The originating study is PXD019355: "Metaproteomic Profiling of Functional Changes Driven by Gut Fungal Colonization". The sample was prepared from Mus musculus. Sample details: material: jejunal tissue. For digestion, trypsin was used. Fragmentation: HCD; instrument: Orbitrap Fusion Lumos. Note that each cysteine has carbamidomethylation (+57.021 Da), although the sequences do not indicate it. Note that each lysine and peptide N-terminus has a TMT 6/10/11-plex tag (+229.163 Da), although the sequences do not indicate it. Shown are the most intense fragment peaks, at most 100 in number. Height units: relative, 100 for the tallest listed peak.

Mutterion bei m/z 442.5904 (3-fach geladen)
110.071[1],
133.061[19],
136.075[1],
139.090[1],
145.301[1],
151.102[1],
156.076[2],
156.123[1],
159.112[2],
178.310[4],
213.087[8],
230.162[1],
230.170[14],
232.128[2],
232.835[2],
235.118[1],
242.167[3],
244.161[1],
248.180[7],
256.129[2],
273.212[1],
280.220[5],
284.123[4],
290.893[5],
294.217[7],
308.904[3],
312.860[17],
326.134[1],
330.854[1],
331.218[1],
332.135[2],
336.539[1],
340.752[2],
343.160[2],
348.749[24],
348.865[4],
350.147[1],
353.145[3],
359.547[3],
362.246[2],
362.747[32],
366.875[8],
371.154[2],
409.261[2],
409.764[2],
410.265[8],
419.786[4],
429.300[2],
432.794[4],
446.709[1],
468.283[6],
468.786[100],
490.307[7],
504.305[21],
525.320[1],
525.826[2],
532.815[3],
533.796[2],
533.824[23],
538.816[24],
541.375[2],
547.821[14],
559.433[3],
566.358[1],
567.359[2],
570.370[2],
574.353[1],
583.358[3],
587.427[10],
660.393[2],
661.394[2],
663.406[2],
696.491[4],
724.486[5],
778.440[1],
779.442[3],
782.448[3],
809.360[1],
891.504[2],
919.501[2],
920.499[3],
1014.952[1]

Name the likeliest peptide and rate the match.
KHPDASVN
Reliability: very strong, 98%

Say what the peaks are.
- 133.061: y1
- 232.128: y2
- 587.427: b1
- 294.217: b1(2+)
- 724.486: b2
- 362.747: b2(2+)
- 468.786: b4(2+)
- 504.305: b5(2+)
- 547.821: b6(2+)
- 538.816: b6-H2O(2+)
- 559.433: a1
- 696.491: a2
- 213.087: internal PD
- 235.118: internal HP
- 284.123: internal PDA
- 350.147: internal HPD
- 371.154: internal PDAS
- 110.071: imm(H)
- 230.170: whole tag

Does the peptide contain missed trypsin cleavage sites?
Yes: after K1 (1 in all).

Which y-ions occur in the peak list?
y1 and y2.

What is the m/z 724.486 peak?
m/z 724.486 represents b2, namely the first 2 residues (KH), charge 1+.

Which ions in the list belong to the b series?
b1, b2, b4, b5 and b6.